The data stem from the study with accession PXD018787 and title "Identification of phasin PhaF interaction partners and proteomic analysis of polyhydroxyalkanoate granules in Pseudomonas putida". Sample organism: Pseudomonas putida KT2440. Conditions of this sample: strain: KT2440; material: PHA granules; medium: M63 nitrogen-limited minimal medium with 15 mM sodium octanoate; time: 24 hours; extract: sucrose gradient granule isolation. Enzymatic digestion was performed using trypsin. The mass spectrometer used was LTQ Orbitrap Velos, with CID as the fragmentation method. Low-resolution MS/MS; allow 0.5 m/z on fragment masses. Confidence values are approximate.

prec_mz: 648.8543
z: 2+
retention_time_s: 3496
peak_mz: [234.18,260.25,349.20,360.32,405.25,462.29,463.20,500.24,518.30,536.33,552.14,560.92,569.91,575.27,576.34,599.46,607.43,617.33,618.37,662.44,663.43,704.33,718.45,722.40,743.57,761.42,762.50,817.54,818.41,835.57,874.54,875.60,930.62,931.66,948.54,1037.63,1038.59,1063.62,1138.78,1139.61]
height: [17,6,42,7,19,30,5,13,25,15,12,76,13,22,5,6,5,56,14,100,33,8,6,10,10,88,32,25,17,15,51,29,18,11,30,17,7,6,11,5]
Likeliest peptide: SATYLVSLLDSK
P(correct): 99%
Other candidates: none
PTMs: none
Calculated monoisotopic mass: 1295.6973 Da
Mass error: -2.5 ppm
Cleavages seen: 9 of 11
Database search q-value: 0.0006
Precursor neutral mass: 1295.694 Da
Labelled peaks:
m/z 662.44: y6
m/z 761.42: y7
m/z 560.92: y10-H2O 2+
m/z 617.33: b6-H2O
m/z 874.54: y8
m/z 349.20: y3
m/z 663.43: y6 isotope
m/z 762.50: y7 isotope
m/z 462.29: y4
m/z 948.54: b9
m/z 875.60: y8 isotope
m/z 518.30: b5-H2O
m/z 817.54: b8-H2O
m/z 575.27: y5
m/z 405.25: b4-H2O
m/z 930.62: b9-H2O
m/z 234.18: y2
m/z 1037.63: y9
m/z 818.41: b8-H2O isotope
m/z 536.33: b5
m/z 835.57: b8
m/z 618.37: b6-H2O isotope
m/z 569.91: y10 2+
m/z 931.66: b9-H2O isotope
m/z 1138.78: y10
m/z 722.40: b7
m/z 704.33: b7-H2O
m/z 1038.59: y9 isotope
m/z 1063.62: b10
m/z 260.25: b3
m/z 463.20: y4 isotope
m/z 607.43: a6
m/z 576.34: y5 isotope
m/z 1139.61: y10 isotope